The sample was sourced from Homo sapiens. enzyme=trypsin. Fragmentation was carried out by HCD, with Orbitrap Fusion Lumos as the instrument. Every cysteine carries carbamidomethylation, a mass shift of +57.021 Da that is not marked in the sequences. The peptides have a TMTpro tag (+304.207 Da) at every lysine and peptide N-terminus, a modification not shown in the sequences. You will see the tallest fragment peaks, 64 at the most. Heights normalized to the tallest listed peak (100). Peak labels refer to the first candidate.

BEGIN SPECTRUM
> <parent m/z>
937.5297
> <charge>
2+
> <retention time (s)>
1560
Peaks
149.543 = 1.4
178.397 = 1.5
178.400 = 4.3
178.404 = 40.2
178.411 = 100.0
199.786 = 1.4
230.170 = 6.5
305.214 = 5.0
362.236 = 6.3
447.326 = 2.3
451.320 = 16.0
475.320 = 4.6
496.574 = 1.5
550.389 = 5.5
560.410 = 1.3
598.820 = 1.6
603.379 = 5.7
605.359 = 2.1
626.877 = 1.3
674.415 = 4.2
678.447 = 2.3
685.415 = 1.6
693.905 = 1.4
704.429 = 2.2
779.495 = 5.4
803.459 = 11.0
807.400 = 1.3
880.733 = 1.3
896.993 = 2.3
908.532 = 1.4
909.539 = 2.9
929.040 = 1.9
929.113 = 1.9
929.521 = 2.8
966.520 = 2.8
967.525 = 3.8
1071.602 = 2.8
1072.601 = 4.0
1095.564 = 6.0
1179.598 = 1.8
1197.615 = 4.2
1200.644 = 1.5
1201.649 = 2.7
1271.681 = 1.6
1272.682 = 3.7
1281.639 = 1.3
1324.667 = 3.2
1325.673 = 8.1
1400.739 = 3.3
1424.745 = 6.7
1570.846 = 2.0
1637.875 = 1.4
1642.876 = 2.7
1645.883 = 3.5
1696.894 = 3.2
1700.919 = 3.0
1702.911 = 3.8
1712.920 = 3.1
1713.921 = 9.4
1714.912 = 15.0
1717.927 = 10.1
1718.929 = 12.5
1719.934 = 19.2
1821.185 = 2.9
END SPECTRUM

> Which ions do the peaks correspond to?
y1 +K (451.320), y2 +V (550.389), y3 +Q (678.447), y4 +T (779.495), y5 +E (908.532), y6 +Y (1071.602), y7 +E (1200.644), y8 +A (1271.681), b1 +G (362.236), b2 +L (475.320), b3 +Q (603.379), b4 +A (674.415), b5 +E (803.459), b6 +Y (966.520), b7 +E (1095.564), b9 +TQ (1324.667), a2 (447.326), tag ion (305.214)

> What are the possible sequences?
GLQAEYETQVK
Confidence: 0.99
Next best: nothing close